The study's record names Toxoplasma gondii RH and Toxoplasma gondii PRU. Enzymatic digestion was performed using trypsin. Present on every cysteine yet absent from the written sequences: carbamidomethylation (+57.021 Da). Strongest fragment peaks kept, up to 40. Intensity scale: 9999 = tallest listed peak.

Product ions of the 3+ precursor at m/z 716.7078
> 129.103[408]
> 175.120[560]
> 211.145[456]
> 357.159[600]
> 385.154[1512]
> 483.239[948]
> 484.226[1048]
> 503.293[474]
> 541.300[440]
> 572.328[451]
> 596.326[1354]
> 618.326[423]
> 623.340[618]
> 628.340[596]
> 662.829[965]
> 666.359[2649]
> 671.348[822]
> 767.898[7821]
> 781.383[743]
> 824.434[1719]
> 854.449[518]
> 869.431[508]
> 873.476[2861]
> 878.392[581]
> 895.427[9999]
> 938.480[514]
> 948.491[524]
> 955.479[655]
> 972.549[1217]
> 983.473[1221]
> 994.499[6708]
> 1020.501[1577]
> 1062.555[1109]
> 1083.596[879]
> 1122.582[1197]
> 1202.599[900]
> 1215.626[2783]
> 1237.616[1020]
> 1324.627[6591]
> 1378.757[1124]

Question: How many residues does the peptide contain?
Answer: It contains 19 residues.

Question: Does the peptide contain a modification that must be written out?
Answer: No, none to report.

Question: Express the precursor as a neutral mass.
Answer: Evaluating 3 × (m/z − 1.00728) gives 2147.102 Da.

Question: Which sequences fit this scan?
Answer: QCIVLPISDKVNDYAASVR (99%)

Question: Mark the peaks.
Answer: 175.120 [y1]; 503.293 [y5]; 666.359 [y6]; 781.383 [y7]; 895.427 [y8]; 994.499 [y9]; 1122.582 [y10]; 1237.616 [y11]; 662.829 [y12^2]; 767.898 [y14^2]; 824.434 [y15^2]; 878.392 [y8-NH3]; 385.154 [b3-NH3]; 483.239 [b4-H2O]; 484.226 [b4-NH3]; 596.326 [b5-H2O]; 211.145 [internal LP]; 541.300 [internal PISDK]

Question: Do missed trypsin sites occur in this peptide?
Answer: Yes: after K10 (1 in all).

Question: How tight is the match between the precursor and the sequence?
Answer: Expected m/z 716.7088; deviation -1.4 ppm.

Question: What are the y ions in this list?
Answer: y1, y5, y6, y7, y8, y9, y10, y11, y12, y14 and y15.